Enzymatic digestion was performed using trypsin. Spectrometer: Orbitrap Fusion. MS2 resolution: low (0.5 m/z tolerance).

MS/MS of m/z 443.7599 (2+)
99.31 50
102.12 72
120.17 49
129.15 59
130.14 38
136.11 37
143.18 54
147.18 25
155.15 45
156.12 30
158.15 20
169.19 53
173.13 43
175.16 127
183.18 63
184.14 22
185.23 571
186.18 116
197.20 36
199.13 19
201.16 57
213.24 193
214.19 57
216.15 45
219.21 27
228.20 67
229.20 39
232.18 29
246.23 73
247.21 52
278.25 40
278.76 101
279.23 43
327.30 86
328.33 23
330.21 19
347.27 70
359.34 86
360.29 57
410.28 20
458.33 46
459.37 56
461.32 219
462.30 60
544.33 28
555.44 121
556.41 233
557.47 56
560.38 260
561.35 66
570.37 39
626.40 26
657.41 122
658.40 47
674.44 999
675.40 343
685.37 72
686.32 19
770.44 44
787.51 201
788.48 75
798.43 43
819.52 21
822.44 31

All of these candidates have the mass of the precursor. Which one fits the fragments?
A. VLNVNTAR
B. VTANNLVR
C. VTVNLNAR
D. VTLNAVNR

A

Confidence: 0.99
Annotated peaks:
158.15,y1-17
175.16,y1
185.23,a2
213.24,b2
228.20,y2-18
246.23,y2
327.30,b3
330.21,y3-17
347.27,y3
461.32,y4
462.30,y4+i
560.38,y5
561.35,y5+i
657.41,y6-17
658.40,y6-17+i
674.44,y6
675.40,y6+i
770.44,y7-17
787.51,y7
788.48,y7+i